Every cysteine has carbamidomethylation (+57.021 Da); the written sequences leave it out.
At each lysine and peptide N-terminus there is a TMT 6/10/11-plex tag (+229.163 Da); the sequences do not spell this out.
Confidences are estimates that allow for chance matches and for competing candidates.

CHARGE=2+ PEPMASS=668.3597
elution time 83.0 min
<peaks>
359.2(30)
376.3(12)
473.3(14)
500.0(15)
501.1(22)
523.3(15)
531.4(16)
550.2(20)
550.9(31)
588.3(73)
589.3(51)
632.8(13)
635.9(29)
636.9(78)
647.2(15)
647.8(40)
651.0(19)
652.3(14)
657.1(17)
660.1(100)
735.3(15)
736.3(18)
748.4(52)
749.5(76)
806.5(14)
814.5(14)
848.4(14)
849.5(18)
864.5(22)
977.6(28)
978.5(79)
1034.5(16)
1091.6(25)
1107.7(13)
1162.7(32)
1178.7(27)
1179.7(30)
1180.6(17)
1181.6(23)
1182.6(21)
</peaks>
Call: NEDFIEIAR 0.99
Modified residues: only the fixed ones | Precursor mass error: +1.1 ppm | Matched intensity: 19% | Cleavages seen: 5 of 8 | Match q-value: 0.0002 | Organism: Homo sapiens | Order taken from the database: N1-E2, I7-R9
Identified fragments: y3 +IAR at 359.2 | y6 +FIE at 748.4 | b2 +NE at 473.3 | b3 +D at 588.3 | b4 +F at 735.3 | b5 +I at 848.4 | b6 +E at 977.6

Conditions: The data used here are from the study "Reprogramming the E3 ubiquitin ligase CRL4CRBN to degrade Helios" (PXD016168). The sample was sourced from Homo sapiens. Sample conditions: run type: fraction series; strain: Jurkat; material: cells; health: T-cell acute lymphoblastic leukemia cell line; time: 4 hours; tmt channels: vehicle (DMSO) x3, ALV1 1 µM, ALV2 1 µM; fraction: 8. Cleaved with trypsin. Acquired on Orbitrap Fusion Lumos with CID. Low-resolution MS/MS; allow 0.5 m/z on fragment masses.